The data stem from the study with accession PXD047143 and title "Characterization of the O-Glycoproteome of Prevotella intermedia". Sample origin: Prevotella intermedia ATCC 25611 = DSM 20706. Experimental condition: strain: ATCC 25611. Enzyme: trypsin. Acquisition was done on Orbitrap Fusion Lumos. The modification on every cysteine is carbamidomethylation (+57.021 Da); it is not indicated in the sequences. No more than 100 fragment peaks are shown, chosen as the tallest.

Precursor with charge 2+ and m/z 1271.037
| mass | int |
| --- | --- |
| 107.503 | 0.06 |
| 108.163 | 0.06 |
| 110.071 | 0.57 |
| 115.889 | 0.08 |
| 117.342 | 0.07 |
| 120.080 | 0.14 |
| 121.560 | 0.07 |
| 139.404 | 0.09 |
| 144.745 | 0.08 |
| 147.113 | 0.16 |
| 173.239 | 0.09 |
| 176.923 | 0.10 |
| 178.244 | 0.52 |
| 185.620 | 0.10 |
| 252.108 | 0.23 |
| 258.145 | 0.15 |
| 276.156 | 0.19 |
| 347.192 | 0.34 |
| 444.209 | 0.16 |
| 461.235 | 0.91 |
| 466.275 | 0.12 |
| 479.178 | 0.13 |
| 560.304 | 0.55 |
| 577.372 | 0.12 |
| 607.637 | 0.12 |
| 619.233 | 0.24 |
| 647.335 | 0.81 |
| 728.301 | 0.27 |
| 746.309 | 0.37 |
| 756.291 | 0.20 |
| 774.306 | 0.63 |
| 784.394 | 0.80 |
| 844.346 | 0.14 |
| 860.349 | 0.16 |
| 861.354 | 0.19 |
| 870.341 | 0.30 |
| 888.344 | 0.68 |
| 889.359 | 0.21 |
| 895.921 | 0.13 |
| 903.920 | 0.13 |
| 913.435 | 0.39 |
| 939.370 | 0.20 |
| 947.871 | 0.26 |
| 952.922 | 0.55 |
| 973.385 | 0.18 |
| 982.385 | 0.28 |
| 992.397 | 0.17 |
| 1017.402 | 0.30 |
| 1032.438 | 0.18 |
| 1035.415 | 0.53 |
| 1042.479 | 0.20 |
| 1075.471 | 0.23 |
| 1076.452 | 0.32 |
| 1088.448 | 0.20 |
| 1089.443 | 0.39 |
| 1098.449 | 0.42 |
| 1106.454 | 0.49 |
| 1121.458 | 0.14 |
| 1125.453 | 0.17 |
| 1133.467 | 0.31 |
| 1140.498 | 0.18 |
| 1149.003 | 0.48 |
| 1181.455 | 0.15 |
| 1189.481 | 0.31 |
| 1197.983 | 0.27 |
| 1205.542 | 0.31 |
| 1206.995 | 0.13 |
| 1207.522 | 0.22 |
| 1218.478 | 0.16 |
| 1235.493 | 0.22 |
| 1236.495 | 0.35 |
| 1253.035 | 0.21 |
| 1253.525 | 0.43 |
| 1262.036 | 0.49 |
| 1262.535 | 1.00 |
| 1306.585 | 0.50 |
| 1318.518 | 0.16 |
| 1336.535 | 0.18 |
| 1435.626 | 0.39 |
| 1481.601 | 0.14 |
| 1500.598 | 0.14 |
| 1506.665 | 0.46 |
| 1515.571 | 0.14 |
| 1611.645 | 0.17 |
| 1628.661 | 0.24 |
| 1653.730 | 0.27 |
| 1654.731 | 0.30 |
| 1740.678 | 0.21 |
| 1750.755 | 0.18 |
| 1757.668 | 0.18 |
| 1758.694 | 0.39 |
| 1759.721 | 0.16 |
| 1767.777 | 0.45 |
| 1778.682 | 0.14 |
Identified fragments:
- imm(H), 110.071
- imm(F), 120.080
- y1, 147.113
- internal HN, 252.108
- y2-H2O, 258.145
- y2, 276.156
- y3, 347.192
- y4-NH3, 444.209
- y4, 461.235
- b4, 479.178
- y5, 560.304
- b6-H2O, 619.233
- y6, 647.335
- a7, 746.309
- b7-H2O, 756.291
- b7, 774.306
- y7, 784.394
- a8, 860.349
- b8-H2O, 870.341
- b8, 888.344
- y8, 913.435
- b16-NH3^2+, 939.370
- b16^2+, 947.871
- y16^2+, 952.922
- b17-H2O^2+, 982.385
- b9-H2O, 1017.402
- b9, 1035.415
- y9, 1042.479
- y19^2+, 1075.471
- b10-H2O, 1088.448
- b10, 1106.454
- b20^2+, 1133.467
- y20-NH3^2+, 1140.498
- y20^2+, 1149.003
- b21-NH3^2+, 1189.481
- b21^2+, 1197.983
- y10, 1205.542
- b11-NH3, 1218.478
- b11, 1235.493
- prec-H2O^2+, 1262.036
- prec-NH3^2+, 1262.535
- y11, 1306.585
- b12-H2O, 1318.518
- b12, 1336.535
- y12, 1435.626
- b13-H2O, 1481.601
- y13, 1506.665
- b14, 1628.661
- y14, 1653.730
- y14 isotope, 1654.731
- b15-NH3, 1740.678
- y15-NH3, 1750.755
- b15, 1757.668
- y15, 1767.777
Candidates, best first:
1. EDFSGTHNFAETYEEHSVNAEK (prob. 0.99)
PTMs: none
Theoretical neutral mass: 2540.0728 Da
Intensity explained: 72%
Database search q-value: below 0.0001
From protein: Endolytic murein transglycosylase (mltG, A0A2G8ICC4)
Neutral mass: 2540.059 Da